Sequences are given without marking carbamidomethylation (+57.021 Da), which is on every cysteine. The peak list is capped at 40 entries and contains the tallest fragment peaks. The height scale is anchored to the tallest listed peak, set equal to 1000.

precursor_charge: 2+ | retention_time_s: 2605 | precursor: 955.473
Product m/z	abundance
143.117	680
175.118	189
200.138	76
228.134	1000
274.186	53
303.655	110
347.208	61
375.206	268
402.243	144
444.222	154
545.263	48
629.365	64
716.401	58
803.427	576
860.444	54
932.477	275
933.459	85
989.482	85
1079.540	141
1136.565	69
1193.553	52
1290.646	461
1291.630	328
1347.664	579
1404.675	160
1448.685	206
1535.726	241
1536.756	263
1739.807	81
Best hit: no peptide assigned
Neutral mass: 1908.931 Da

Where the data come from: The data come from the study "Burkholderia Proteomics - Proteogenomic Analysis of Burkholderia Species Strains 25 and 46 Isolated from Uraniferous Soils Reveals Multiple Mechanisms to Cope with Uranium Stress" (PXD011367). The sample comes from Burkholderia sp. H5.7(2011). The sample: strain: SRS-46; genome: SAMN08567954; material: cells; treatment: uranyl nitrate; dose: 1000 µM uranium; time: 1 day; medium: 4 M medium with 0.04% yeast extract. The sample was digested using trypsin. The mass spectrometer used for acquisition was Q Exactive.